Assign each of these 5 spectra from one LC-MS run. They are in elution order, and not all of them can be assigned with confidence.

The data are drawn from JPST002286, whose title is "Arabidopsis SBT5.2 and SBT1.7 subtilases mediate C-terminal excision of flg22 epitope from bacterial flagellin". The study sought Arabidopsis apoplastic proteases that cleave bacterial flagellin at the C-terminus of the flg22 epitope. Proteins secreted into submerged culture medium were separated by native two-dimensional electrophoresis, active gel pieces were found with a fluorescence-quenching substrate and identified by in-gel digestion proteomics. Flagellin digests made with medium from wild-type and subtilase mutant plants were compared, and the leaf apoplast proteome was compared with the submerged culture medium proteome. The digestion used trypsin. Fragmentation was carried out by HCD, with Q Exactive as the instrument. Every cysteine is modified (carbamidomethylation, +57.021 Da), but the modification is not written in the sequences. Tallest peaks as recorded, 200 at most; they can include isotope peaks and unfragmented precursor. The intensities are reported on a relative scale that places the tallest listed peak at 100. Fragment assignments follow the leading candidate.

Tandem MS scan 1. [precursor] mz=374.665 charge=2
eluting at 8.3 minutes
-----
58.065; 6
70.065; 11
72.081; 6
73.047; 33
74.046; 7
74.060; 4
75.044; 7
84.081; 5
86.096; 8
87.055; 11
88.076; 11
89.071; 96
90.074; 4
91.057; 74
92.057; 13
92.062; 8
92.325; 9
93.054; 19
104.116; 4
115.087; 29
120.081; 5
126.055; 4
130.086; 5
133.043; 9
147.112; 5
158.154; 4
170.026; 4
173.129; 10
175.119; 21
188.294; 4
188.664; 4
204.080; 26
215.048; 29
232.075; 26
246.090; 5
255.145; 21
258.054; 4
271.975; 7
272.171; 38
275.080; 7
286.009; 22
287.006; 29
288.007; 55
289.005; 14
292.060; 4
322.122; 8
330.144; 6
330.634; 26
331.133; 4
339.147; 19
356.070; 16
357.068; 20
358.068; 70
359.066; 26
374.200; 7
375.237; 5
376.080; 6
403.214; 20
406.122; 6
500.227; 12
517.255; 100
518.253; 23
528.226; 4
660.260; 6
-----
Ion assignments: -
Peptide: no peptide assigned

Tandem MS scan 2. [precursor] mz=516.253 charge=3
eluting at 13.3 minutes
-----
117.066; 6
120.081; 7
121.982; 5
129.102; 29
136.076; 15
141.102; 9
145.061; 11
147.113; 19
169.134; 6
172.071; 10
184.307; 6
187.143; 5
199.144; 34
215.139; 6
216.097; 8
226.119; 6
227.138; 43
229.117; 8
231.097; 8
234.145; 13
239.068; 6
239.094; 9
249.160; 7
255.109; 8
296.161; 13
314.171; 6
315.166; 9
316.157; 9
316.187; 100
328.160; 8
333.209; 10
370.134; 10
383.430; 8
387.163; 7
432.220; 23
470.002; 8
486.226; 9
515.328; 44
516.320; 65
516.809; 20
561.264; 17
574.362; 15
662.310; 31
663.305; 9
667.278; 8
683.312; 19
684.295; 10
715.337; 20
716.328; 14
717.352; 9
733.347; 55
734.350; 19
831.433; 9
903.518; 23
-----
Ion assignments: 117.07 is a2 | 129.10 is y1-H2O | 145.06 is b2 | 147.11 is y1 | 315.17 is int VNT | 370.13 is b5-NH3 | 387.16 is b5 | 432.22 is y4 | 486.23 is b6 | 561.26 is y5 | 662.31 is y6 | 683.31 is b8-H2O | 684.30 is b8-NH3 | 715.34 is y7-H2O | 716.33 is y7-NH3 | 733.35 is y7 | 734.35 is y7 13C
Peptide: SGNGAVNTLATEGNNK
Estimated confidence: 99%

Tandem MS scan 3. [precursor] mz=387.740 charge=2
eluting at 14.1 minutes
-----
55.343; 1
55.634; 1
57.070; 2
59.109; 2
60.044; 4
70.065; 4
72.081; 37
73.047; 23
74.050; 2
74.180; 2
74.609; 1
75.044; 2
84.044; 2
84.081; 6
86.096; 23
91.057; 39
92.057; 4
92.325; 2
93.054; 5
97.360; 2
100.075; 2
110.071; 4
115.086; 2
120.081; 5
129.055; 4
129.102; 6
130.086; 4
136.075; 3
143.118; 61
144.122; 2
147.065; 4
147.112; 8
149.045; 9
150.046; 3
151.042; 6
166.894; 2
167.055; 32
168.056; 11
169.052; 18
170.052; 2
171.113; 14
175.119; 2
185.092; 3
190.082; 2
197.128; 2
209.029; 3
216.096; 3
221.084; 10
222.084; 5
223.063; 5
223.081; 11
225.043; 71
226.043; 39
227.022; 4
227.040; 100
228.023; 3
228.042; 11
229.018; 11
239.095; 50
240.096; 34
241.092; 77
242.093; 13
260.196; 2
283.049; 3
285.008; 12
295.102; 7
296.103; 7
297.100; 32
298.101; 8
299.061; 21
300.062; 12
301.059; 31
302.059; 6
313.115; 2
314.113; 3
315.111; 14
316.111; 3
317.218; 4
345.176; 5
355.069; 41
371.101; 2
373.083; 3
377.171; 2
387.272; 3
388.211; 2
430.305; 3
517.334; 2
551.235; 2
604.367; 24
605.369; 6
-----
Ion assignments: 60.04 is imm(S) | 72.08 is imm(V) | 84.08 is imm(K-NH3) | 86.10 is imm(L/I) | 129.10 is y1-H2O | 130.09 is y1-NH3 | 143.12 is a2 | 144.12 is a2 13C | 147.11 is y1 | 171.11 is b2 | 260.20 is y2 | 317.22 is y3 | 345.18 is b4 | 430.31 is y4 | 517.33 is y5 | 604.37 is y6 | 605.37 is y6 13C
Peptide: AVSSLGIK
Estimated confidence: 85%

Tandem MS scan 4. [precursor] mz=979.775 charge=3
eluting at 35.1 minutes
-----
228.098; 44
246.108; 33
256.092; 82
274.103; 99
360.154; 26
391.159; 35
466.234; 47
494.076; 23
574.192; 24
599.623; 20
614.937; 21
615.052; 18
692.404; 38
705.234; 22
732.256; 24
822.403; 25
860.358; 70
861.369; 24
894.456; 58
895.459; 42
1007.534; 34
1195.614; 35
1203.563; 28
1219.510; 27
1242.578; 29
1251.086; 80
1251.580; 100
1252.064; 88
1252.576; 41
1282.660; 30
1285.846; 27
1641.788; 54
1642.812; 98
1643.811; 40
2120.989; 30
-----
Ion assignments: 246.11 is a3 | 256.09 is b3-H2O | 274.10 is b3 | 360.15 is int PFD | 466.23 is y4 | 574.19 is int PSNCD | 692.40 is y6 | 894.46 is y8 | 895.46 is y8 13C | 1007.53 is y9 | 1195.61 is y11 | 1242.58 is y23-NH3^2 | 1251.09 is y23^2 | 1251.58 is y23^2 13C | 1282.66 is y12 | 1641.79 is y15
Peptide: DGTYPSNCDASKPFDSSTISDLLTSMK
Estimated confidence: 90%

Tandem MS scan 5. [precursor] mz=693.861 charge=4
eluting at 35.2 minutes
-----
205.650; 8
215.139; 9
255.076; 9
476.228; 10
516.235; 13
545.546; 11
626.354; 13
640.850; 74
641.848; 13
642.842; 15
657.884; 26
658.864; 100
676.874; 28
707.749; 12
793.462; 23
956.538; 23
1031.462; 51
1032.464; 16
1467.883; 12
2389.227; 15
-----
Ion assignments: 516.24 is y9^2 | 626.35 is b11-H2O^2 | 793.46 is b7 | 956.54 is b8 | 1031.46 is y9 | 1032.46 is y9 13C
Peptide: QQRPLAVYVVDM[Oxidation]VLLPGEMFGEHK
Estimated confidence: 60%